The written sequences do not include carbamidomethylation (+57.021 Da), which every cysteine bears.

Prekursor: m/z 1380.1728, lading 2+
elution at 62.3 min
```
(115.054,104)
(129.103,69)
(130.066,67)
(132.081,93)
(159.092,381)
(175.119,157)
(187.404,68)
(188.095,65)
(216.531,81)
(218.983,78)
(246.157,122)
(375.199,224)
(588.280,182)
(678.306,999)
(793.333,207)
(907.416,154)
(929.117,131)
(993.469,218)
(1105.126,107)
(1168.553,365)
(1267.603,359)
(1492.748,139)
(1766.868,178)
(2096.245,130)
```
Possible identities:
  ASWKDYLEGTDILVYVLDSTDEAR (strong, 90%)
Modified residues: none; Elemental formula: C123H187N29O43; Precursor error: -1.0 ppm; Share of listed intensity explained: 76%; Bond coverage: 9 of 23; From protein: ADP-ribosylation factor-like protein 11 (ARL11, Q969Q4); Species: Homo sapiens
Identified fragments: 159.09 = W immonium, 175.12 = y1, 246.16 = y2, 375.20 = y3, 588.28 = b5, 678.31 = y6, 793.33 = y7, 993.47 = b8, 1168.55 = y10, 1267.60 = y11, 1492.75 = b13, 1766.87 = y16

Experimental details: This one is from Homo sapiens. Proteolysis was carried out with trypsin. MS/MS fragmentation: HCD.